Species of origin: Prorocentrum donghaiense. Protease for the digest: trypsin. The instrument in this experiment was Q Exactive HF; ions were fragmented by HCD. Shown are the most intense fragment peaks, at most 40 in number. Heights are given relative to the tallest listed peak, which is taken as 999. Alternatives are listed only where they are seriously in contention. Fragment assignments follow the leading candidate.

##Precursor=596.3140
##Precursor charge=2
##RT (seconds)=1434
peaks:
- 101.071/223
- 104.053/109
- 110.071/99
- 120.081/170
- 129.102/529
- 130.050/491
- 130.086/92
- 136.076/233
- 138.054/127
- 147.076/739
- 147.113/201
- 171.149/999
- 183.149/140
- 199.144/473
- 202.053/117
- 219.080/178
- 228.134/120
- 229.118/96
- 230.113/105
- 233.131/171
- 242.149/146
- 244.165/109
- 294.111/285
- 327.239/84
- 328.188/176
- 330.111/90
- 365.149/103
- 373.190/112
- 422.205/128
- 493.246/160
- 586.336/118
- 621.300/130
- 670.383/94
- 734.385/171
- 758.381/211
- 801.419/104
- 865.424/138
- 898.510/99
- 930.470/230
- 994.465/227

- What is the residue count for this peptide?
  Residues: 10.

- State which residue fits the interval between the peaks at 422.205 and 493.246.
  gap=71.041; residue=alanine (A); residue mass=71.037

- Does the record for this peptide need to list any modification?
  Yes: oxidation on M8.

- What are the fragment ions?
  101.071 is immonium Q, 104.053 is immonium M, 129.102 is y1-H2O, 130.086 is y1-NH3, 147.113 is y1, 171.149 is a2, 199.144 is b2, 373.190 is int(QML), 422.205 is y3, 493.246 is y4, 621.300 is y5, 670.383 is y6-CH4SO, 734.385 is y6, 865.424 is y7

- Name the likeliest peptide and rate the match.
  #1 VVQMLQAM[+15.9949]QK [very strong, 99%]

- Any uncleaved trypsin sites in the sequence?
  No, none.

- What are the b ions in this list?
  b2.

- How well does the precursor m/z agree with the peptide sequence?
  Against the calculated m/z of 596.3149, the error is -1.4 ppm.